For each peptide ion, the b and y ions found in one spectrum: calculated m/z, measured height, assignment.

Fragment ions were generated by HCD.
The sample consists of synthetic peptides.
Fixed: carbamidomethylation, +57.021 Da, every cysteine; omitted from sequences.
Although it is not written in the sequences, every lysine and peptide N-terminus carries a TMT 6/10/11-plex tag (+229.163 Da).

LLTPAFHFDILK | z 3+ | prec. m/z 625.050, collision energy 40
> 1001.598 -> 3 [y6]
> 872.544 -> 44 [b6]
> 864.539 -> 37 [y5]
> 725.476 -> 80 [b5]
> 717.471 -> 51 [y4]
> 654.439 -> 3 [b4]
> 602.444 -> 43 [y3]
> 557.386 -> 100 [b3]
> 505.305 -> 7 [b7^2]
> 501.303 -> 3 [y6^2]
> 489.360 -> 57 [y2]
> 456.338 -> 47 [b2]
> 376.276 -> 74 [y1]
> 343.254 -> 40 [b1]

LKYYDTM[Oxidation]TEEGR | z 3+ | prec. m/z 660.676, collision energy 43
> 700.512 -> 4 [b2]
> 621.860 -> 23 [b6^2]
> 591.273 -> 16 [y5]
> 571.337 -> 98 [b5^2]
> 513.823 -> 21 [b4^2]
> 490.226 -> 34 [y4]
> 432.291 -> 28 [b3^2]
> 361.183 -> 44 [y3]
> 350.760 -> 34 [b2^2]
> 343.254 -> 35 [b1]
> 232.140 -> 100 [y2]
> 175.119 -> 47 [y1]

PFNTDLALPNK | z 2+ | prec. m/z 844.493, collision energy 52
> 988.530 -> 3 [b7]
> 917.493 -> 8 [b6]
> 804.409 -> 100 [b5]
> 700.456 -> 3 [y4]
> 689.382 -> 10 [b4]
> 588.334 -> 26 [b3]
> 587.371 -> 28 [y3]
> 500.305 -> 4 [y7^2]
> 490.319 -> 14 [y2]
> 474.291 -> 23 [b2]
> 376.276 -> 29 [y1]
> 327.223 -> 8 [b1]

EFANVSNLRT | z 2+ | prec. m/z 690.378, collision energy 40
> 1021.543 -> 22 [y9]
> 991.505 -> 15 [b7]
> 877.462 -> 16 [b6]
> 874.474 -> 13 [y8]
> 803.437 -> 10 [y7]
> 790.430 -> 28 [b5]
> 691.361 -> 100 [b4]
> 689.394 -> 5 [y6]
> 630.849 -> 10 [b9^2]
> 590.326 -> 8 [y5]
> 577.318 -> 38 [b3]
> 506.281 -> 38 [b2]
> 503.294 -> 5 [y4]
> 389.251 -> 8 [y3]
> 359.213 -> 64 [b1]
> 276.167 -> 10 [y2]
> 120.066 -> 4 [y1]

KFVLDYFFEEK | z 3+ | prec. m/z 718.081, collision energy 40
> 1371.808 -> 2 [b7]
> 1319.672 -> 3 [y8]
> 1224.739 -> 4 [b6]
> 1206.588 -> 4 [y7]
> 1091.561 -> 8 [y6]
> 1061.676 -> 17 [b5]
> 946.649 -> 2 [b4]
> 928.498 -> 10 [y5]
> 833.565 -> 5 [b3]
> 824.463 -> 1 [b9^2]
> 781.429 -> 21 [y4]
> 759.942 -> 2 [b8^2]
> 734.497 -> 5 [b2]
> 686.407 -> 6 [b7^2]
> 634.361 -> 18 [y3]
> 612.873 -> 16 [b6^2]
> 587.428 -> 7 [b1]
> 531.342 -> 100 [b5^2]
> 505.318 -> 18 [y2]
> 473.828 -> 8 [b4^2]
> 417.286 -> 20 [b3^2]
> 376.276 -> 17 [y1]
> 367.752 -> 17 [b2^2]
> 294.218 -> 7 [b1^2]

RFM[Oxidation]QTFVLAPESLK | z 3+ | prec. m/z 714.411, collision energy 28
> 1339.739 -> 9 [b9]
> 1268.702 -> 4 [b8]
> 1155.618 -> 4 [b7]
> 1056.550 -> 1 [b6]
> 986.608 -> 8 [y7]
> 873.524 -> 18 [y6]
> 826.937 -> 3 [b12^2]
> 802.487 -> 94 [y5]
> 783.421 -> 4 [b11^2]
> 705.434 -> 13 [y4]
> 670.373 -> 100 [b9^2]
> 634.855 -> 70 [b8^2]
> 578.313 -> 47 [b7^2]
> 576.392 -> 28 [y3]
> 528.779 -> 18 [b6^2]
> 489.360 -> 8 [y2]
> 455.244 -> 3 [b5^2]
> 437.266 -> 13 [y6^2]
> 401.747 -> 68 [y5^2]
> 376.276 -> 16 [y1]

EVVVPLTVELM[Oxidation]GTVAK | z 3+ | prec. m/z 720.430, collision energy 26
> 1308.798 -> 18 [b10]
> 1195.714 -> 34 [b9]
> 1093.612 -> 7 [y8]
> 1066.671 -> 22 [b8]
> 967.603 -> 25 [b7]
> 964.570 -> 14 [y7]
> 866.555 -> 19 [b6]
> 851.486 -> 41 [y6]
> 704.450 -> 65 [y5]
> 656.418 -> 70 [b4]
> 647.429 -> 18 [y4]
> 557.350 -> 7 [b3]
> 546.381 -> 40 [y3]
> 482.789 -> 10 [y7^2]
> 447.313 -> 100 [y2]
> 376.276 -> 30 [y1]

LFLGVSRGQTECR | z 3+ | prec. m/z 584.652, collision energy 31
> 789.419 -> 21 [b12^2]
> 759.497 -> 14 [b5]
> 750.320 -> 21 [y6]
> 709.404 -> 100 [b11^2]
> 705.351 -> 21 [y12^2]
> 660.428 -> 21 [b4]
> 644.882 -> 7 [b10^2]
> 501.819 -> 14 [b7^2]
> 490.323 -> 14 [b2]
> 343.254 -> 14 [b1]
> 335.150 -> 64 [y2]
> 175.119 -> 21 [y1]

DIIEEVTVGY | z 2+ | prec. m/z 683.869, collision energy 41
> 1029.567 -> 5 [b7]
> 928.519 -> 16 [b6]
> 829.450 -> 100 [b5]
> 700.408 -> 72 [b4]
> 571.365 -> 48 [b3]
> 458.281 -> 40 [b2]
> 345.197 -> 18 [b1]
> 239.103 -> 9 [y2]
> 182.081 -> 10 [y1]

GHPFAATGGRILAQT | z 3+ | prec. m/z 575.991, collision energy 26
> 1205.664 -> 1 [y12]
> 1058.595 -> 20 [y11]
> 987.558 -> 17 [y10]
> 916.521 -> 22 [y9]
> 815.473 -> 22 [y8]
> 810.446 -> 2 [b6]
> 803.954 -> 21 [b14^2]
> 758.452 -> 5 [y7]
> 739.925 -> 34 [b13^2]
> 739.409 -> 5 [b5]
> 704.407 -> 24 [b12^2]
> 668.372 -> 2 [b4]
> 651.862 -> 10 [y13^2]
> 647.865 -> 6 [b11^2]
> 591.323 -> 5 [b10^2]
> 521.303 -> 3 [b3]
> 494.283 -> 3 [y10^2]
> 484.761 -> 5 [b8^2]
> 456.250 -> 14 [b7^2]
> 432.245 -> 3 [y4]
> 424.251 -> 90 [b2]
> 405.727 -> 61 [b6^2]
> 370.208 -> 100 [b5^2]
> 334.690 -> 64 [b4^2]
> 319.161 -> 6 [y3]
> 287.192 -> 2 [b1]
> 261.155 -> 7 [b3^2]
> 248.124 -> 10 [y2]
> 212.629 -> 2 [b2^2]
> 120.066 -> 15 [y1]